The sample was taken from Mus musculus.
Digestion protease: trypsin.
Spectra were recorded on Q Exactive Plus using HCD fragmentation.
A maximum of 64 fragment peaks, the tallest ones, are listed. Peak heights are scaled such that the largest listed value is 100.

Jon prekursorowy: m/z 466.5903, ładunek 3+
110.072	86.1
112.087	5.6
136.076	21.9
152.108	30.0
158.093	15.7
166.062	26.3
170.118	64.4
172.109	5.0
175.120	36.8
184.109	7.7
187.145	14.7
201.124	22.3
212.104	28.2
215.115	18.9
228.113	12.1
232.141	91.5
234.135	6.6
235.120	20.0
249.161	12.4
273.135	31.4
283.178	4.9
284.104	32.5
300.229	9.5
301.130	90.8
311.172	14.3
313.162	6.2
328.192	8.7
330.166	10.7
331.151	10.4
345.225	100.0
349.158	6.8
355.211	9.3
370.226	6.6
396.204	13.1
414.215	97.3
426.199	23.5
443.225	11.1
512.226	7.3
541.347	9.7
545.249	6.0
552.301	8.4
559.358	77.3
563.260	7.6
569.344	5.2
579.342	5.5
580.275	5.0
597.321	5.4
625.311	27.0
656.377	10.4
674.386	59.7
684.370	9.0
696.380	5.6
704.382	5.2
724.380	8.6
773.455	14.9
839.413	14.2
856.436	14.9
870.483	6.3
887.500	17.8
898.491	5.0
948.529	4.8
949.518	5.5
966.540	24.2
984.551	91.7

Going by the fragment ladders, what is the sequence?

The 3+ precursor ion, m/z 466.5903, has neutral mass 1396.749 Da.

y series, reading in from the C-terminus, initial value water plus a proton (19.018):
y1 175.120: +156.102 = R
y2 232.141: +57.021 = G
y3 345.225: +113.084 = L/I
y ion 559.358: +214.133 = a gap consistent with L/I + T
y ion 674.386: +115.028 = D
y ion 773.455: +99.069 = V
y ion 887.500: +114.045 = N
y ion 984.551: +97.051 = P
MH+ minus the last y ion: 413.21 = a gap, left open

Stepping through the b ions from the N-terminus, beginning from a proton (1.007):
b ion 414.215: +413.208 = a gap, left open
b ion 625.311: +211.096 = a gap consistent with N + P
b ion 724.380: +99.069 = V
b ion 839.413: +115.033 = D

Putting the steps together: (413.208 Da)PNVD(214.133 Da)LGR. This is not a full sequence. Mass does not tell L from I, so L stands for either.

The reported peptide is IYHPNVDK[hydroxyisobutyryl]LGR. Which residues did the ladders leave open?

413.208 = IYH (calculated 413.206)
214.133 = K[hydroxyisobutyryl] (calculated 214.132)
The peptide's calculated mass is 1396.746 Da.

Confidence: 90%
What each peak is: 345.225 = y3 | 414.215 = b3 | 984.551 = y8 | 232.141 = y2 | 301.130 = internal YH | 110.072 = immonium H | 559.358 = y4 | 674.386 = y5 | 175.120 = y1 | 273.135 = internal YH-CO | 212.104 = internal PN | 625.311 = b5 | 966.540 = y8-H2O | 426.199 = internal PNVD | 136.076 = immonium Y | 235.120 = internal HP | 215.115 = y2-NH3 | 887.500 = y7 | 158.093 = y1-NH3 | 773.455 = y6 | 311.172 = internal PNV | 839.413 = b7 | 396.204 = b3-H2O | 249.161 = a2 | 330.166 = internal DK[hydroxyisobutyryl] | 656.377 = y5-H2O | 541.347 = y4-H2O | 724.380 = b6 | 552.301 = y9-H2O(2+) | 184.109 = internal PN-CO | 512.226 = internal YHPN | 313.162 = b5(2+) | 112.087 = immonium R-NH3 | 597.321 = a5